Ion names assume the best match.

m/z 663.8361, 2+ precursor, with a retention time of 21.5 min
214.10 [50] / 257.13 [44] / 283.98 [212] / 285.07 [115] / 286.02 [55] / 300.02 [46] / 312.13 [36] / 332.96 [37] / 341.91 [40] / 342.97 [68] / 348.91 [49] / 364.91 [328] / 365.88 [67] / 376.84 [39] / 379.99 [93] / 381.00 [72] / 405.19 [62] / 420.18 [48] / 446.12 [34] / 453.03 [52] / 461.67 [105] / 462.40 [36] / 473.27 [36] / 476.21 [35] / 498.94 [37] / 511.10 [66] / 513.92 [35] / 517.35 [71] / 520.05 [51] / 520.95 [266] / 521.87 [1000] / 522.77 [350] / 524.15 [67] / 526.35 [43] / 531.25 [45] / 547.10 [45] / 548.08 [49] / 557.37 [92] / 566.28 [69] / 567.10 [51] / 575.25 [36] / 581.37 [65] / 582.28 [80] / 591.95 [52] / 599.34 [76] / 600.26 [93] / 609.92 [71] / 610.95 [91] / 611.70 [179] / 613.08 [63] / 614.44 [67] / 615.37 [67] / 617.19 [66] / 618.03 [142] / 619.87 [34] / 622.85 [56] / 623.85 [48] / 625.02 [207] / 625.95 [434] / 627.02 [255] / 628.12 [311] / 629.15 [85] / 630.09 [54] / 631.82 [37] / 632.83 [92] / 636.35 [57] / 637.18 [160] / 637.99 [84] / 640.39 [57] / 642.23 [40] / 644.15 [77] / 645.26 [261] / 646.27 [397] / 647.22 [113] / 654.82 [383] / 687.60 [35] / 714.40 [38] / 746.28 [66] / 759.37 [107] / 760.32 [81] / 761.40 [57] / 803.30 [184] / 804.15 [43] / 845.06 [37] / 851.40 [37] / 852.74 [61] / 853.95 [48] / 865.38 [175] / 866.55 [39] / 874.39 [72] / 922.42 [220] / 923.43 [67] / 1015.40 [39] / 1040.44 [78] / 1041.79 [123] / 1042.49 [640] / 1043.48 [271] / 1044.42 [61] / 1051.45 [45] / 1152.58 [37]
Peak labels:
mz,ion
521.87,y12++
1042.49,y12+
654.82,precursor-H2O++
628.12,y15++
1043.48,y12+ 13C
922.42,b13+
803.30,y9+
285.07,b4+
600.26,y6-H2O+
557.37,y13++
874.39,y10+
923.43,b13+ 13C
524.15,b7+
746.28,y8+
581.37,b8+
405.19,y3+
214.10,b3+
1051.45,b14+
257.13,a4+
804.15,y9+ 13C
851.40,b12+
476.21,y4+
Top hit: AAAAPAAGGAAAAEEK (0.99)
Elemental formula: C55H91N17O21
Monoisotopic mass: 1325.6575 Da
Precursor mass error: +0.1 ppm
Cleavages seen: 9 of 15
Peptide ends: one end was not made by the enzyme

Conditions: The peptides result from digestion with trypsin. Fragmentation was done with CID. Fragment masses are of low resolution, good to about 0.5 m/z.